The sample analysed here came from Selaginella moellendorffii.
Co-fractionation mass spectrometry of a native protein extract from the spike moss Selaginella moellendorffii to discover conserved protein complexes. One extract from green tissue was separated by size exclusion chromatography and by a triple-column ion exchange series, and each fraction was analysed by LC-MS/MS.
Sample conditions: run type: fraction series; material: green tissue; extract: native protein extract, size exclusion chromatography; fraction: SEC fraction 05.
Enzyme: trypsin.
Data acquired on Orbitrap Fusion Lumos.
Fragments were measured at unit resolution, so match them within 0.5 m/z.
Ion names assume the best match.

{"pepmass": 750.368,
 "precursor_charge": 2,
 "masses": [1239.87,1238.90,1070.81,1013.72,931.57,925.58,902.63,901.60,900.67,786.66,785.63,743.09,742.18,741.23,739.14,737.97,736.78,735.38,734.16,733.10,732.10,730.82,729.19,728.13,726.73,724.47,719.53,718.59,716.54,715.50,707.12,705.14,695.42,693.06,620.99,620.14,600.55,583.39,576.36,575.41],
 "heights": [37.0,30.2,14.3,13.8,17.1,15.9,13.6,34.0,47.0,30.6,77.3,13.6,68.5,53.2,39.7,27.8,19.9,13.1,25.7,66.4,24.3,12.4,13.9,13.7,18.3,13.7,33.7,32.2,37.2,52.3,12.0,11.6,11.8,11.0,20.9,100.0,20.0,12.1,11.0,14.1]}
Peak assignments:
| m/z | ion |
|---|---|
| 575.41 | y6+ |
| 785.63 | y8+ |
| 900.67 | y9+ |
| 1013.72 | y10+ |
| 1238.90 | y12+ |
| 620.14 | y12++ |
| 600.55 | b5+ |
| 715.50 | b6+ |
| 925.58 | b8+ |
| 583.39 | b5-NH3+ |
| 741.23 | precursor-H2O++ |
| 786.66 | y8+ iso1 |
| 901.60 | y9+ iso1 |
Proposed peptide: M(ox)NPQLDPLGTGANR (fairly confident)
Molecular formula: C61H102N20O22S
Matched intensity: 44%
Bond coverage: 5 of 13
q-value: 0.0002
Observed mass: 1498.721 Da